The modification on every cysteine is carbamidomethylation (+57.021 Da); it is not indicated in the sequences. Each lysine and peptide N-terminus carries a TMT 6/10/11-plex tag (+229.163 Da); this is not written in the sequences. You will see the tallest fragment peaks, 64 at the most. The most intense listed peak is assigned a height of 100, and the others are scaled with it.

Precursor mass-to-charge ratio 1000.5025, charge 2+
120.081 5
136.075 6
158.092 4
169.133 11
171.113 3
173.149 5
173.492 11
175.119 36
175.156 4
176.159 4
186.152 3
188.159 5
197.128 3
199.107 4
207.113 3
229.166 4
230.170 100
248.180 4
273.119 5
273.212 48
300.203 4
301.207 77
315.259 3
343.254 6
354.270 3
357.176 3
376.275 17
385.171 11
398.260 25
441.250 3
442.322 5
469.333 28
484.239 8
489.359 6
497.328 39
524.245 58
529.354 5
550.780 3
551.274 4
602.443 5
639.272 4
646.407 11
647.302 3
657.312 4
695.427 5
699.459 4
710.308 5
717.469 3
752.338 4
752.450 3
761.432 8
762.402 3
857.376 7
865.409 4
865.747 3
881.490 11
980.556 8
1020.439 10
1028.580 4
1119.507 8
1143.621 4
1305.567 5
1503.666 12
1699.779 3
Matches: {"APVPTGEVYFADSFDR": "99%"}
Elemental formula: C89[13C]4H135N20[15N]O28 | Precursor error: +0.7 ppm | Cleavages seen: 12 of 15 | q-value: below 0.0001 | Precursor neutral mass: 1998.990 Da | Residues whose order the peaks leave open: P4-T5, S13-D15
Fragment ions: 175.119: y1 | 524.245: y4 | 639.272: y5 | 710.308: y6 | 857.376: y7 | 1020.439: y8 | 1119.507: y9 | 1305.567: y11 | 1503.666: y13 | 752.338: y13^2+ | 1699.779: y15 | 301.207: b1 | 398.260: b2 | 497.328: b3 | 695.427: b5 | 752.450: b6 | 881.490: b7 | 980.556: b8 | 1143.621: b9 | 158.092: y1-NH3 | 273.119: y2-NH3 | 273.212: a1 | 469.333: a3 | 169.133: int(PV-CO) | 171.113: int(PT-CO) | 197.128: int(PV) | 199.107: int(PT) | 385.171: int(PTGE) | 484.239: int(PTGEV) | 647.302: int(PTGEVY) | 120.081: immonium F | 136.075: immonium Y | 230.170: intact tag

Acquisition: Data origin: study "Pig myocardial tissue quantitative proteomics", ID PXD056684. Organism: Sus scrofa domesticus. Experimental condition: strain: Large White; material: myocardial tissue. The protease here was trypsin. The instrument was Orbitrap Fusion, and the fragmentation method was HCD.